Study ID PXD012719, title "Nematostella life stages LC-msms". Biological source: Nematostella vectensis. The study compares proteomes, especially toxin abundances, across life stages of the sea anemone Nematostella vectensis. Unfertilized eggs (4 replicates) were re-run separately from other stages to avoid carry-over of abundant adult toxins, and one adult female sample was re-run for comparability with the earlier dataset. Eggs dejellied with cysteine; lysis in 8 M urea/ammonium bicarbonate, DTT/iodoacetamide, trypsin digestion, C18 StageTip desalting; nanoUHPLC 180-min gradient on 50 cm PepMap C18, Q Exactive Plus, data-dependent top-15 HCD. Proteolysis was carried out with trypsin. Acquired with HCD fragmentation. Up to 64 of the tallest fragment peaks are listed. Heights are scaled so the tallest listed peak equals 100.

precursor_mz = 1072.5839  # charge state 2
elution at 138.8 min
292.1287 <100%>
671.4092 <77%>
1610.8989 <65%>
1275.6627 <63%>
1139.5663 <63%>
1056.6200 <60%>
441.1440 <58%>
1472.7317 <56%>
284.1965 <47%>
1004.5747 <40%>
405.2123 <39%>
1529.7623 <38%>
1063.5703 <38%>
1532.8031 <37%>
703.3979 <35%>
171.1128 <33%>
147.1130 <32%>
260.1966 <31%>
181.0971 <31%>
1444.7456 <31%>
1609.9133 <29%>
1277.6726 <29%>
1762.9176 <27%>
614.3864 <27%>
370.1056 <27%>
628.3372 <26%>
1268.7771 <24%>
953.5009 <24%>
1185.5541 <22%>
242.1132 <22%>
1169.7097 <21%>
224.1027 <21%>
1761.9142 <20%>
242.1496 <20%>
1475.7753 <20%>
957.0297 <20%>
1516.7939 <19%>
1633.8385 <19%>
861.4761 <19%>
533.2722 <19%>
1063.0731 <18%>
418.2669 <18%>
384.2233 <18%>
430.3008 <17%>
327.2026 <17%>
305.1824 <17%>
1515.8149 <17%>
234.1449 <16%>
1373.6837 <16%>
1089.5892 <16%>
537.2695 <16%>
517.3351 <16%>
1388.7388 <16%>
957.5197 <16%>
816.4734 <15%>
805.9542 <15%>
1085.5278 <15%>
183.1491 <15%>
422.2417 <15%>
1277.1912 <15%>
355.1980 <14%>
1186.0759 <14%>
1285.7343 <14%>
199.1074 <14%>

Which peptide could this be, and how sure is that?
AVLVGATGSIGEC[+57.0215]LLGEVLASK
Confidence: very strong, 99%
Close rivals: none found

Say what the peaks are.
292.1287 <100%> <?>
671.4092 <77%> <?>
1610.8989 <65%> <?>
1275.6627 <63%> <y12>
1139.5663 <63%> <?>
1056.6200 <60%> <?>
441.1440 <58%> <?>
1472.7317 <56%> <?>
284.1965 <47%> <b3>
1004.5747 <40%> <?>
405.2123 <39%> <?>
1529.7623 <38%> <?>
1063.5703 <38%> <precursor-H2O++>
1532.8031 <37%> <y15>
703.3979 <35%> <y7>
171.1128 <33%> <b2>
147.1130 <32%> <y1>
260.1966 <31%> <?>
181.0971 <31%> <?>
1444.7456 <31%> <?>
1609.9133 <29%> <?>
1277.6726 <29%> <?>
1762.9176 <27%> <y18 isotope>
614.3864 <27%> <?>
370.1056 <27%> <?>
628.3372 <26%> <?>
1268.7771 <24%> <?>
953.5009 <24%> <?>
1185.5541 <22%> <?>
242.1132 <22%> <?>
1169.7097 <21%> <?>
224.1027 <21%> <?>
1761.9142 <20%> <y18>
242.1496 <20%> <?>
1475.7753 <20%> <y14>
957.0297 <20%> <?>
1516.7939 <19%> <?>
1633.8385 <19%> <y16>
861.4761 <19%> <?>
533.2722 <19%> <?>
1063.0731 <18%> <?>
418.2669 <18%> <y4>
384.2233 <18%> <?>
430.3008 <17%> <?>
327.2026 <17%> <?>
305.1824 <17%> <y3>
1515.8149 <17%> <?>
234.1449 <16%> <y2>
1373.6837 <16%> <?>
1089.5892 <16%> <y10>
537.2695 <16%> <?>
517.3351 <16%> <y5>
1388.7388 <16%> <y13>
957.5197 <16%> <?>
816.4734 <15%> <y8>
805.9542 <15%> <?>
1085.5278 <15%> <?>
183.1491 <15%> <?>
422.2417 <15%> <?>
1277.1912 <15%> <?>
355.1980 <14%> <?>
1186.0759 <14%> <?>
1285.7343 <14%> <?>
199.1074 <14%> <?>

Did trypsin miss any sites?
It has none.